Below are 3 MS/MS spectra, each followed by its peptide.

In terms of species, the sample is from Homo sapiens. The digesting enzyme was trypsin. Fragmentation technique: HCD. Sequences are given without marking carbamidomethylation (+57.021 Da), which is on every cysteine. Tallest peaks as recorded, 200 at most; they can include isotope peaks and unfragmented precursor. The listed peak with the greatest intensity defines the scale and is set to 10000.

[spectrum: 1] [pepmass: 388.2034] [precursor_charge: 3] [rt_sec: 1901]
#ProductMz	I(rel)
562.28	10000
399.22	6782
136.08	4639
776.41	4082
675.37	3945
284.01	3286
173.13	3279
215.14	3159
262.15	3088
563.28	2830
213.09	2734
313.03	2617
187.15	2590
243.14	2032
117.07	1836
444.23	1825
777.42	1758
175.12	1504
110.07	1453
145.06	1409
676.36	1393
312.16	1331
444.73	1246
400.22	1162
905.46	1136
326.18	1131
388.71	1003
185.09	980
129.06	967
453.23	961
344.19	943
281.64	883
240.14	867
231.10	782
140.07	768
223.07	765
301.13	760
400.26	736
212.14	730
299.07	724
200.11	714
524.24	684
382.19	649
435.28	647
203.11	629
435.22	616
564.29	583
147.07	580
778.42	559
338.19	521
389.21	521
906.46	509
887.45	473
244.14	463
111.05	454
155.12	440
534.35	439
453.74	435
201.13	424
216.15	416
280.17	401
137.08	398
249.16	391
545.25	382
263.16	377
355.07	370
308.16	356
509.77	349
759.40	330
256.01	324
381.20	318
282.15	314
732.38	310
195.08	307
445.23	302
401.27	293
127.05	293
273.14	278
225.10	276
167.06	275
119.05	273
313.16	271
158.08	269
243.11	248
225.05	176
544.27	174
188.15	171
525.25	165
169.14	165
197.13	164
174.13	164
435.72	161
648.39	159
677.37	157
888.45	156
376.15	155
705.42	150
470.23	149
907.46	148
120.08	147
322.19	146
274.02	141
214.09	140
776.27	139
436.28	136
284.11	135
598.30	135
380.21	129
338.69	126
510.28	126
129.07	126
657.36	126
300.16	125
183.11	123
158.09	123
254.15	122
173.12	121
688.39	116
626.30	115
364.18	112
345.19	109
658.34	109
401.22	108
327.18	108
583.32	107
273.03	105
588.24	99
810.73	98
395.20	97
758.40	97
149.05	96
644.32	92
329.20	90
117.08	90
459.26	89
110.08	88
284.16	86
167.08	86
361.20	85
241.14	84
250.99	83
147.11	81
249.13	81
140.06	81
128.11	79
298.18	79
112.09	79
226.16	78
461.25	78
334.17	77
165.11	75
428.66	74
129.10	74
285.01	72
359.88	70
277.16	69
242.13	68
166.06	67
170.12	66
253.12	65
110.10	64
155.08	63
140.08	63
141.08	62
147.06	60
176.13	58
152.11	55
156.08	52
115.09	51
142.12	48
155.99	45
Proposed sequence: GSLETLYHSR
Confidence in the match: 0.99
Calculated monoisotopic mass: 1161.5778 Da
Intensity explained: 75%
Order taken from the database: G1-S2
Fragment matches: y1 (175.12); y2 (262.15); y3 (399.22); y3^2+ (200.11); y4 (562.28); y4^2+ (281.64); y5 (675.37); y5^2+ (338.19); y6 (776.41); y7 (905.46); y7^2+ (453.23); y8^2+ (509.77); b2 (145.06); y1-17 (158.09); y3-18 (381.20); y3-17 (382.19); y4-18 (544.27); y4-17 (545.25); y5-18 (657.36); y5-17 (658.34); y6-18 (758.40); y6-17 (759.40); y7-18 (887.45); y7-18^2+ (444.23); b2-18 (127.05); b3-18 (240.14); b5-18 (470.23); b6-18 (583.32); a2 (117.07); int(SL-28) (173.13); int(SL-18) (183.11); int(TL-28) (187.15); int(TL-18) (197.13); int(SL) (201.13); int(ET-28) (203.11); int(ET-18) (213.09); int(TL) (215.14); int(HS) (225.10); int(ET) (231.10); int(LE) (243.14); int(LY-28) (249.16); int(YH-28) (273.14); int(LY) (277.16); int(YH) (301.13); int(LET-18) (326.18); int(LET) (344.19); H immonium (110.07); R-17 immonium (112.09); Y immonium (136.08); Y immonium iso1 (137.08); int(SL-28) iso1 (174.13); y1 iso1 (176.13); int(TL-28) iso1 (188.15); int(ET-18) iso1 (214.09); int(TL) iso1 (216.15); b3-18 iso1 (241.14); int(LE) iso1 (244.14); y2 iso1 (263.16); y4^2+ iso1 (282.15); int(LET-18) iso1 (327.18); y5^2+ iso1 (338.69); int(LET) iso1 (345.19); y3 iso1 (400.22); y3 iso2 (401.22); y7-18^2+ iso1 (444.73); y7-18^2+ iso2 (445.23); y7^2+ iso1 (453.74); y8^2+ iso1 (510.28); y4 iso1 (563.28); y4 iso2 (564.29); y5 iso1 (676.36); y5 iso2 (677.37); y6 iso1 (777.42); y6 iso2 (778.42); y7-18 iso1 (888.45); y7 iso1 (906.46); y7 iso2 (907.46)

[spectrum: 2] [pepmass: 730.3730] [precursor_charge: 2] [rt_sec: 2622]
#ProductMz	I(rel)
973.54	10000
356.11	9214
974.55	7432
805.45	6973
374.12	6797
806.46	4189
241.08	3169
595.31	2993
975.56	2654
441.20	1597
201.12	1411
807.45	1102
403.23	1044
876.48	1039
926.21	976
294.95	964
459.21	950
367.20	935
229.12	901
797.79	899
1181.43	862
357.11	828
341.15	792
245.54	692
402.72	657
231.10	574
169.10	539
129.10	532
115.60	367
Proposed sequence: EEDIPAPLN[Deamidated]LYGK
Confidence in the match: 0.99
Calculated monoisotopic mass: 1458.7242 Da
Intensity explained: 88%
Order taken from the database: E1-D3, P7-L8, N9-L10, Y11-K13
Fragment matches: y3 (367.20); y5 (595.31); y7 (805.45); y7^2+ (403.23); y8 (876.48); y9 (973.54); b3 (374.12); y1-18 (129.10); b2-18 (241.08); b3-18 (356.11); a2 (231.10); int(PA) (169.10); int(DI-28) (201.12); int(DI) (229.12); b3-18 iso1 (357.11); y7 iso1 (806.46); y7 iso2 (807.45); y9 iso1 (974.55); y9 iso2 (975.56)

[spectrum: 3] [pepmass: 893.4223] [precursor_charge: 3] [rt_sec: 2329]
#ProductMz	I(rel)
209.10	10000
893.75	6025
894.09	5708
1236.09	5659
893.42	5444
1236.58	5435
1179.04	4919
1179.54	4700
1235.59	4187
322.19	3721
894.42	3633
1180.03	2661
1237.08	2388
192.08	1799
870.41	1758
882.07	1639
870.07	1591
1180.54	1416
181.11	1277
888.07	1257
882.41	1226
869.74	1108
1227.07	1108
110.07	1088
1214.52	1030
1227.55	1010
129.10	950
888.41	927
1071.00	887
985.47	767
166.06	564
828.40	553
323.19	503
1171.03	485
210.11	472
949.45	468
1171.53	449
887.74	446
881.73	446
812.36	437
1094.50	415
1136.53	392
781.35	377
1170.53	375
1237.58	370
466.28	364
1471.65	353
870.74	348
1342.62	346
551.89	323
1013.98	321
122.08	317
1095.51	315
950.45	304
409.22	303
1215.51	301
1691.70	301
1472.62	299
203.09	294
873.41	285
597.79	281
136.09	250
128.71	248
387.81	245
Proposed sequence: AHLSENELEALEKNDMEQMKYR
Confidence in the match: 0.99
Calculated monoisotopic mass: 2677.2476 Da
Intensity explained: 88%
Order taken from the database: L8-E9, N14-D15, M16-M19, K20-R22
Fragment matches: y3 (466.28); y7 (985.47); y9 (1214.52); y10 (1342.62); y11 (1471.65); y13^2+ (828.40); y15^2+ (949.45); y16^2+ (1013.98); y17^2+ (1071.00); y19^2+ (1179.04); y20^2+ (1235.59); y21^3+ (869.74); b2 (209.10); b3 (322.19); b4 (409.22); b7 (781.35); b10 (1094.50); y19-17^2+ (1170.53); y20-17^2+ (1227.07); a2 (181.11); precursor-17^3+ (887.74); precursor^3+ (893.42); H immonium (110.07); b2 iso1 (210.11); b3 iso1 (323.19); y21^3+ iso1 (870.07); y21^3+ iso2 (870.41); y21^3+ iso3 (870.74); precursor-17^3+ iso1 (888.07); precursor-17^3+ iso2 (888.41); precursor^3+ iso1 (893.75); precursor^3+ iso2 (894.09); precursor^3+ iso3 (894.42); b10 iso1 (1095.51); y19-17^2+ iso1 (1171.03); y19-17^2+ iso2 (1171.53); y19^2+ iso1 (1179.54); y19^2+ iso2 (1180.03); y19^2+ iso3 (1180.54); y9 iso1 (1215.51); y20^2+ iso1 (1236.09); y20^2+ iso2 (1236.58); y20^2+ iso3 (1237.08)